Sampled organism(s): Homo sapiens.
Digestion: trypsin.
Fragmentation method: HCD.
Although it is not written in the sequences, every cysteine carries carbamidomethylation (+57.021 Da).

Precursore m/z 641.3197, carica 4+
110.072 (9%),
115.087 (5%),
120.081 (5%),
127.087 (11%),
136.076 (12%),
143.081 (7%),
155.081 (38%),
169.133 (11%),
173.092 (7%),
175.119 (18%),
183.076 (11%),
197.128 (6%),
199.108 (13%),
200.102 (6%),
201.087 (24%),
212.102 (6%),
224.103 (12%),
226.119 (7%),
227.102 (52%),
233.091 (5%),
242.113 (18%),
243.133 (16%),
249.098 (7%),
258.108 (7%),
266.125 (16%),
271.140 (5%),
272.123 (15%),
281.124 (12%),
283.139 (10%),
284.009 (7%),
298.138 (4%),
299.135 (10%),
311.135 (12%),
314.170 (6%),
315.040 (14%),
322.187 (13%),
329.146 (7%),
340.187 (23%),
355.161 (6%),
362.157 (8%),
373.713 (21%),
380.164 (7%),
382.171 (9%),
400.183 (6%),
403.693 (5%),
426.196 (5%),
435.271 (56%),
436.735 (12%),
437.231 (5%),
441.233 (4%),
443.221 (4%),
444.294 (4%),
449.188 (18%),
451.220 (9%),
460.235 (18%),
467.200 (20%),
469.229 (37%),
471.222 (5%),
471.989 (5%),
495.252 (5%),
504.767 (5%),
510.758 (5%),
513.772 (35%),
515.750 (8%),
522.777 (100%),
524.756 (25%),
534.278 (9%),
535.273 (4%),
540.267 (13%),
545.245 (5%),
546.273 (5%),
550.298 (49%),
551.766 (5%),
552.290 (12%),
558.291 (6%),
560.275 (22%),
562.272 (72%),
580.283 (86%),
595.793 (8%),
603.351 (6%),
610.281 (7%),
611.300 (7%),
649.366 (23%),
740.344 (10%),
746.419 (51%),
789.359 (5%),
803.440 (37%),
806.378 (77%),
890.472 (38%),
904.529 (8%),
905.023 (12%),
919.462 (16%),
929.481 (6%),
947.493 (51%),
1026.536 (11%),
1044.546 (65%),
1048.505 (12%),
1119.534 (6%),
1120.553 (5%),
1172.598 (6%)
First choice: HQNSLPELEAAEAGAPGSGPVDLFR, probability 99%
Molecular formula: C111H172N32O38
Calculated mass: 2561.2510 Da
Taxon: Homo sapiens
Observed mass: 2561.250 Da
Fragment assignments: y1 (175.12); y2 (322.19); y3 (435.27); y4 (550.30); y5 (649.37); y6 (746.42); y6^2 (373.71); y7 (803.44); y8 (890.47); y9 (947.49); y10 (1044.55); y10^2 (522.78); y11^2 (558.29); y12 (1172.60); b2 (266.13); b3 (380.16); b4 (467.20); b5 (580.28); b7 (806.38); b7^2 (403.69); b8 (919.46); b8^2 (460.24); b9 (1048.51); b9^2 (524.76); b10 (1119.53); b10^2 (560.28); b11^2 (595.79); y8-18^2 (436.74); y8-17^2 (437.23); y9-18 (929.48); y10-18 (1026.54); y10-18^2 (513.77); b2-17 (249.10); b3-18 (362.16); b4-18 (449.19); b5-18 (562.27); b7-17 (789.36); b9-18^2 (515.75); b10-17^2 (551.77); a5 (552.29); int. AA-28 (115.09); int. PG-28 (127.09); int. AA (143.08); int. PG (155.08); int. PV-28 (169.13); int. EA-28 (173.09); int. EA-18 (183.08); int. PV (197.13); int. PE-28 (199.11); int. AGA (200.10); int. EA (201.09); int. PGS-18 (224.10); int. GAP (226.12); int. PE (227.10); int. PGS (242.11); int. EL (243.13); int. EAG (258.11); int. EAA (272.12); int. GAPG (283.14); int. PGSG (299.14); int. LEA (314.17); int. AEAG (329.15); int. LPE (340.19); int. QNSL (443.22); int. PELE (469.23); int. PGSGPV (495.25); int. PELEA (540.27); int. PELEAA (611.30); H immonium (110.07); F immonium (120.08)